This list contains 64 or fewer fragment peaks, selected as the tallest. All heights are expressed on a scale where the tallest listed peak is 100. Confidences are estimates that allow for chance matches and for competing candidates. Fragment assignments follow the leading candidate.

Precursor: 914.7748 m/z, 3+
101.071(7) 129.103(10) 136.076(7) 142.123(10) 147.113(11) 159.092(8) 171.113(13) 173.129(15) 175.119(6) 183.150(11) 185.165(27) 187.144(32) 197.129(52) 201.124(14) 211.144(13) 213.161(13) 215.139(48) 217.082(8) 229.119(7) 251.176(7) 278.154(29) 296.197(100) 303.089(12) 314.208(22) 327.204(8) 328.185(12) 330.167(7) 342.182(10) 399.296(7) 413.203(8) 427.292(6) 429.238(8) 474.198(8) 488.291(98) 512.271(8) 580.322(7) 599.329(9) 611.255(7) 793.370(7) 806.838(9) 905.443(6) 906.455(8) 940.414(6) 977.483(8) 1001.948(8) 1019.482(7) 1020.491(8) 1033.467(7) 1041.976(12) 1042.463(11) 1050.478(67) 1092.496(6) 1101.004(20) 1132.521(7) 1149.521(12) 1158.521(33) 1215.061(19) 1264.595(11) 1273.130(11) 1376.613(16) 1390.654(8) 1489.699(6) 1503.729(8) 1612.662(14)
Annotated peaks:
mz,ion
101.071,Imm-Q
129.103,y1-H2O
147.113,y1
159.092,Imm-W
173.129,internal TV-CO
183.150,internal PI-CO
185.165,internal VI-CO
187.144,a2
197.129,b2-H2O
201.124,internal TV
211.144,internal PI
213.161,internal VI
215.139,b2
217.082,internal DT
229.119,internal ID
278.154,y2
296.197,b3-H2O
314.208,b3
328.185,internal VID
330.167,internal IDT
399.296,a4
427.292,b4
429.238,internal TVID
474.198,internal PGFGD
488.291,y4
599.329,y5-NH3
611.255,internal PGFGDH
905.443,y7
1001.948,y17(2+)
1019.482,y8
1020.491,y8 M+1
1041.976,y18-NH3(2+)
1050.478,y18(2+)
1092.496,y19-NH3(2+)
1101.004,y19(2+)
1149.521,y20-H2O(2+)
1158.521,y20(2+)
1215.061,y21(2+)
1264.595,y22(2+)
1376.613,y11
1489.699,y12
Possible peptides:
1. LTVIDTPGFGDHINNENCWQPIMK, probability 99%
Chemical formula: C121H184N32O37S2; Calculated monoisotopic mass: 2741.2942 Da; Backbone bonds with an ion: 13 of 23; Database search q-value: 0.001; Protein: Septin-9 (SEPTIN9, Q9UHD8); Location: 358-381; Organism: Homo sapiens; Residues whose order the peaks leave open: L1-T2, G8-H12, N14-E16, C18-Q20, P21-I22

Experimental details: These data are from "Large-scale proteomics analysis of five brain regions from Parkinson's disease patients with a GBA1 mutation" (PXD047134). Organism(s): Homo sapiens. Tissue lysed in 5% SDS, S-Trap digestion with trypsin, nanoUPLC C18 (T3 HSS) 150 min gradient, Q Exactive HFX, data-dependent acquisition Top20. Digestion of the proteins employed trypsin. Fragmentation used: HCD.